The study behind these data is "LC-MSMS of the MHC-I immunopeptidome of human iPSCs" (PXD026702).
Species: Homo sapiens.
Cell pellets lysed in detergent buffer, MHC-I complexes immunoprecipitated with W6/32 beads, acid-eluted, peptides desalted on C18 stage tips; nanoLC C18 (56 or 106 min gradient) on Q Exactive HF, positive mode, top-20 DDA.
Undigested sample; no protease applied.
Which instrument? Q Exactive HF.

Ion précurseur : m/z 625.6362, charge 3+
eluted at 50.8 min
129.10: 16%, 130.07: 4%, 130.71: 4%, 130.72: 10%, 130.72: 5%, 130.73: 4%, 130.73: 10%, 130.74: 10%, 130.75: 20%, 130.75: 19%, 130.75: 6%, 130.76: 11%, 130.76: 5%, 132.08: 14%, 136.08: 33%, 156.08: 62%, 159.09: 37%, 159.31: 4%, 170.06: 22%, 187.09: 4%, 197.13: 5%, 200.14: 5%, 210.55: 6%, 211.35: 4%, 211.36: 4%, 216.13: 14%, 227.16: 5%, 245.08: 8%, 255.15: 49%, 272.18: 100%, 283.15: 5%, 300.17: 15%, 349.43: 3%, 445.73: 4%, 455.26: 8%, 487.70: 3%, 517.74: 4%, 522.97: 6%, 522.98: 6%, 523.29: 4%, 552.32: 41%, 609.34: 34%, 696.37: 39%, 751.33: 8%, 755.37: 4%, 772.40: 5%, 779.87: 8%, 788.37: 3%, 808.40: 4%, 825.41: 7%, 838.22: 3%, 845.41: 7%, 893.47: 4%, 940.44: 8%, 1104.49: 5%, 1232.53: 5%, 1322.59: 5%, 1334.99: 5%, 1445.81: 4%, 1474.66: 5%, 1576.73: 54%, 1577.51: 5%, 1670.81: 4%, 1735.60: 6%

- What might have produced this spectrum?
  1) WISKQEYDESGPSIVH, 0.99

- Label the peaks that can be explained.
  m/z 136.08: immonium Y
m/z 156.08: y1
m/z 159.09: immonium W
m/z 216.13: SK internal
m/z 245.08: DE internal
m/z 255.15: y2
m/z 272.18: a2
m/z 300.17: b2
m/z 455.26: y4
m/z 552.32: y5
m/z 609.34: y6
m/z 696.37: y7
m/z 755.37: b6-NH3
m/z 772.40: b6
m/z 779.87: y14-NH3²⁺
m/z 788.37: y14²⁺
m/z 825.41: y8
m/z 940.44: y9
m/z 1232.53: y11
m/z 1670.81: y15-H2O

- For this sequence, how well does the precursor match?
  Error in ppm: +1.1 (calculated m/z 625.6355).

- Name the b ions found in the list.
  b2 and b6.

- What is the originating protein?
  Actin, cytoplasmic 2 (ACTG1, P63261), residues 356 to 371; number of other genes with the same peptide: 6.

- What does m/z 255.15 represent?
  m/z 255.15 corresponds to y2, i.e. the last 2 residues (VH), charge 1+.